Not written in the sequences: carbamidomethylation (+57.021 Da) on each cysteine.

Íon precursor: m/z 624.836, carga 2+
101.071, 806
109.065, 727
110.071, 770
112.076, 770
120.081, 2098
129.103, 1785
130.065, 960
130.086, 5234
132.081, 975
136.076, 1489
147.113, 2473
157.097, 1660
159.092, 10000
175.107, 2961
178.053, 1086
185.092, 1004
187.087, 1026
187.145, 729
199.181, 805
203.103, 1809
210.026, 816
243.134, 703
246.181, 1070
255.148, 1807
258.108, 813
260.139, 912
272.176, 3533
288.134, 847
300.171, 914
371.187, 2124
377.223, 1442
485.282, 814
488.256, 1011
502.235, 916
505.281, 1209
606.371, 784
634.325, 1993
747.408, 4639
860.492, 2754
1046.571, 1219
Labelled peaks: 101.07 imm(Q); 129.10 y1-H2O+; 130.09 y1-NH3+; 147.11 y1+; 159.09 imm(W); 175.11 a2+; 185.09 b2-H2O+; 203.10 b2+; 243.13 int(LE); 246.18 y2+; 258.11 int(EQ); 260.14 int(TW-CO); 272.18 int(WI-CO); 288.13 int(TW); 300.17 int(WI); 377.22 y3+; 488.26 y4-NH3+; 502.24 int(LEQM); 505.28 y4+; 634.33 y5+; 747.41 y6+; 860.49 y7+; 1046.57 y8+
Proposed sequence: TTWILEQMVK
How sure: 0.99
Other contenders: none found
Modifications: none | Molecular formula: C57H93N13O16S | From protein: Dynein axonemal heavy chain 10 (DNAH10, Q8IVF4) | Taxon: Homo sapiens | Order taken from the database: none

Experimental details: Sample origin: Homo sapiens. Recorded for this sample: material: ejaculated spermatozoa. Proteins were cut into peptides with trypsin. Fragmentation = HCD.